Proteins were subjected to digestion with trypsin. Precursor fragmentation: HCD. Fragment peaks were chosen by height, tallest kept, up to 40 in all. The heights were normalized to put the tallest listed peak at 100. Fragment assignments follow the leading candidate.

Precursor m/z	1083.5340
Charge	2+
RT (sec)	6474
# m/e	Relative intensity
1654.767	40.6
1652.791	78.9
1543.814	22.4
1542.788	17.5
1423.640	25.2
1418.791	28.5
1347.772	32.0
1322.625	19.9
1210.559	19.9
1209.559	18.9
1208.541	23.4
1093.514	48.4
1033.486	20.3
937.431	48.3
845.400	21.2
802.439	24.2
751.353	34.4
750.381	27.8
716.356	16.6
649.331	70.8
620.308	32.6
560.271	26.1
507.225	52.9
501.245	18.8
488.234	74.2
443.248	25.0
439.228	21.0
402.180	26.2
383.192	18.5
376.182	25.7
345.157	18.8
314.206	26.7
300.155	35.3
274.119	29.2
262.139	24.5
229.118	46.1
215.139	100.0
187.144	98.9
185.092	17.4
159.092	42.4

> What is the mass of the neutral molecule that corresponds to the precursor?
M = (m/z − 1.00728) × 2 = 2165.053 Da.

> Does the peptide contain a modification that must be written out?
Yes. Modification list: deamidation on N10.

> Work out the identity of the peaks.
m/z 262.139: y2 +DK
m/z 376.182: y3 +N
m/z 507.225: y4 +M
m/z 620.308: y5 +I
m/z 751.353: y6 +M
m/z 937.431: y7 +W
m/z 1093.514: y9 +GV
m/z 1208.541: y10 +N[Deamidated]
m/z 1652.791: y14
m/z 215.139: b2 +TI
m/z 314.206: b3 +V
m/z 443.248: b4 +E
m/z 187.144: a2
m/z 185.092: int PS
m/z 229.118: int VE
m/z 300.155: int VEA
m/z 560.271: int PSFLN[Deamidated]
m/z 159.092: immonium W

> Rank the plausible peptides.
TIVEAPSFLN[Deamidated]GVWMIMNDK
Confidence: 0.99
Other contenders: nothing close

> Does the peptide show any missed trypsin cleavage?
Zero missed sites.

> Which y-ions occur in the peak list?
y2, y3, y4, y5, y6, y7, y9, y10 and y14.

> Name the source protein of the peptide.
Protein C-mannosyl-transferase DPY19L1 (DPY19L1, Q2PZI1), residues 73 to 91.